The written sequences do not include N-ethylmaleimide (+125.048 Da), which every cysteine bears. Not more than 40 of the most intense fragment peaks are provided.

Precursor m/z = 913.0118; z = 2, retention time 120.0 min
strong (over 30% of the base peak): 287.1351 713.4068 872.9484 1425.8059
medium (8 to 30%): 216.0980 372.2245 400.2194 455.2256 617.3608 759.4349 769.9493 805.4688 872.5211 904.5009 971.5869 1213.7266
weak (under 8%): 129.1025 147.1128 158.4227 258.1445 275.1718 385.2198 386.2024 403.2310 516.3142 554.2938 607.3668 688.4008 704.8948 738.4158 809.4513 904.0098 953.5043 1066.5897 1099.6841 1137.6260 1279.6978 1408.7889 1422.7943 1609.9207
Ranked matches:
1. SQALPDNKVIAATLQQK [high]
PTMs: none
Monoisotopic mass: 1824.0105 Da
Mass error: -0.8 ppm
Matched intensity: 88%
Measured neutral mass: 1824.009 Da
Stretches of unproven order: S1-Q2, P5-D6
Fragment ions:
287.1351: b3
1425.8059: y13
713.4068: y13++
216.0980: b2
400.2194: b4
872.5211: y8
769.9493: y14++
759.4349: y7
372.2245: a4
971.5869: y9
904.5009: prec-NH3++
617.3608: y5
1213.7266: y11
455.2256: PDNK internal
805.4688: y15++
275.1718: y2
688.4008: y6
403.2310: y3
1408.7889: y13-NH3
129.1025: y1-H2O
258.1445: y2-NH3
953.5043: b9
516.3142: y4
147.1128: y1
904.0098: prec-H2O++
1066.5897: b10
385.2198: y3-H2O
386.2024: y3-NH3
1422.7943: b14
704.8948: y13-NH3++
1137.6260: b11
607.3668: y11++
1099.6841: y10
554.2938: PDNKV internal
1609.9207: y15

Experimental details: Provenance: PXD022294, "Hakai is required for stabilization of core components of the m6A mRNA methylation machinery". This one is from Drosophila melanogaster. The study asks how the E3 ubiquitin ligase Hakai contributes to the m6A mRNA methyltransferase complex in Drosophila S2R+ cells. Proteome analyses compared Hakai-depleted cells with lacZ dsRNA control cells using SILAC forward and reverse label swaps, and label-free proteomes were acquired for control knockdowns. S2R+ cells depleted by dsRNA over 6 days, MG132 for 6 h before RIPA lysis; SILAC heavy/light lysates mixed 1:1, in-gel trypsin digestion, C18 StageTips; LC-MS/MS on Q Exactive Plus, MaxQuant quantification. The sample: strain: S2R+; material: cells; genotype: control knockdown (lacZ dsRNA). Cleaved with trypsin. Spectra were acquired by HCD fragmentation; the instrument was Q Exactive Plus.